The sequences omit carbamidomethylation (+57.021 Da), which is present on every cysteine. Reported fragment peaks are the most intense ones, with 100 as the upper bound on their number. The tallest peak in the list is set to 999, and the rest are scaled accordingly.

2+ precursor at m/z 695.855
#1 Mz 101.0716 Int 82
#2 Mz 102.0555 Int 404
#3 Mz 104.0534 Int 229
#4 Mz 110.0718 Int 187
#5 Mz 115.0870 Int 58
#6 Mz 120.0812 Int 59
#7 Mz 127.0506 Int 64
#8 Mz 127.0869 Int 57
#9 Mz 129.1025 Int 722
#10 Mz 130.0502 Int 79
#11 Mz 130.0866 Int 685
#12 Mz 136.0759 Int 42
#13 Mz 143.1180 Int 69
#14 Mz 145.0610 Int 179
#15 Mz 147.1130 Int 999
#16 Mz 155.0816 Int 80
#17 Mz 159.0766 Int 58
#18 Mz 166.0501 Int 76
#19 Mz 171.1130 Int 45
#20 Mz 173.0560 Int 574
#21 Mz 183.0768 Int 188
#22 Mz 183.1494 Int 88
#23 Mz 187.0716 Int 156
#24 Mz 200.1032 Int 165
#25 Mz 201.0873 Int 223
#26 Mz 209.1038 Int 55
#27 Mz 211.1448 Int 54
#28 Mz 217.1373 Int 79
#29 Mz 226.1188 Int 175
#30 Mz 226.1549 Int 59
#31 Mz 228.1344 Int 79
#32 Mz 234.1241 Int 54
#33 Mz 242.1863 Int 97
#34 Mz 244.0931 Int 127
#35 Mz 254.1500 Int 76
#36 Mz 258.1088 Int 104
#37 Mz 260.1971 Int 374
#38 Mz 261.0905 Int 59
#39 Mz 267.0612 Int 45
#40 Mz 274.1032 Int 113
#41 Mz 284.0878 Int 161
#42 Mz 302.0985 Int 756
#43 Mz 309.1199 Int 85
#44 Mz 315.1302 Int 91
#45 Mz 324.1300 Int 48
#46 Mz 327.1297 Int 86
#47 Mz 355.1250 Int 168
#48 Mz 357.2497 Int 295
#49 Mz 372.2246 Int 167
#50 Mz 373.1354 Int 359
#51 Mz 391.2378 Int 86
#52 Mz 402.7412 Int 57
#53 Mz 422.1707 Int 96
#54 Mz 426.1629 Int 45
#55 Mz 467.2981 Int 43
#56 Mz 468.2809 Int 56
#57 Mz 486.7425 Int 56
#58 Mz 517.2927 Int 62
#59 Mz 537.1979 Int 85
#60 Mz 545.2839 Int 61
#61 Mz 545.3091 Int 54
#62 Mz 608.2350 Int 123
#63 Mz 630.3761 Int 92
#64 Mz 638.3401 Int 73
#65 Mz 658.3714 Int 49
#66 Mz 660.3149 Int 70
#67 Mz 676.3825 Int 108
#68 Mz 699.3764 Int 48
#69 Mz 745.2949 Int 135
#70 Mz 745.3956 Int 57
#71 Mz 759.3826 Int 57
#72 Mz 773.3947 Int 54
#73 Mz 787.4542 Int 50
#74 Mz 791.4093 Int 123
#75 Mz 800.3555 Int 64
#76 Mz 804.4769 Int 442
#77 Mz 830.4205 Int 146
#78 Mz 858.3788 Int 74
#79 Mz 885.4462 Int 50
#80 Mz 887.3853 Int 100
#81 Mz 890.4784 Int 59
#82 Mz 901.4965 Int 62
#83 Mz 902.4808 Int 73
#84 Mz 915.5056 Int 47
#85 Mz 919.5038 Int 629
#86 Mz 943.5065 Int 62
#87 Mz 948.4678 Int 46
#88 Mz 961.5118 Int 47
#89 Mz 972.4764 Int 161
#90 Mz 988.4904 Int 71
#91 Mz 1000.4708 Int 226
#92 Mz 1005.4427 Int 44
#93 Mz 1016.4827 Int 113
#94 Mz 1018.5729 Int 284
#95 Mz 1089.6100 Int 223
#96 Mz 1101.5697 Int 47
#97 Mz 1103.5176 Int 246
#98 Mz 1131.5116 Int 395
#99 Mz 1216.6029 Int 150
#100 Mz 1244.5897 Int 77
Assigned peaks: {"y1 +K": 147.1130, "y2 +I": 260.1971, "y3 +M": 391.2378, "y7": 804.4769, "y7^2": 402.7412, "y8 +D": 919.5038, "y9 +V": 1018.5729, "y10 +A": 1089.6100, "y10^2": 545.3091, "y12^2 +GE": 638.3401, "b2 +DG": 173.0560, "b3 +E": 302.0985, "b4 +A": 373.1354, "b8": 800.3555, "b9 +S": 887.3853, "b10 +L": 1000.4708, "b11 +M": 1131.5116, "b12 +I": 1244.5897, "y1-H2O": 129.1025, "y1-NH3": 130.0866, "y2-H2O": 242.1863, "y7-NH3": 787.4542, "y8-H2O": 901.4965, "y8-NH3": 902.4808, "b3-H2O": 284.0878, "b4-H2O": 355.1250, "a2": 145.0610, "a3": 274.1032, "a10": 972.4764, "a11": 1103.5176, "a12": 1216.6029, "int. AV-CO": 143.1180, "int. AV": 171.1130, "int. EA-H2O": 183.0768, "int. GE": 187.0716, "int. EA": 201.0873, "int. GEA": 258.1088, "Imm-E": 102.0555, "Imm-M": 104.0534}
Possible sequences:
  DGEAVDGRSLMIK (firm, 99%)
Modified residues: none; Molecular formula: C57H99N17O21S; Calculated mass: 1389.6922 Da; Matched intensity: 67%; Cleavages seen: 11 of 12; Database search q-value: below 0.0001; Protein: Ras GTPase-activating-like protein IQGAP2 (Iqgap2, Q3UQ44); Residues: 1290-1302; Species: Mus musculus; Observed mass: 1389.695 Da
Likely interfering peptide: GTINFLHADCDK, 2+, precursor 695.82. Ions: b2 159.0766, y3 422.1707, y4 537.1979, y5 608.2350, y6 745.2949, y7 858.3788, y8 1005.4427

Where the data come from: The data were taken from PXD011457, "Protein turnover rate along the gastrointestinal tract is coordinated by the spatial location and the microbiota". The specimen is from Mus musculus. Recorded for this sample: fraction: SAX fraction pH 11. Digestion of the proteins employed trypsin. The spectra were recorded with HCD fragmentation.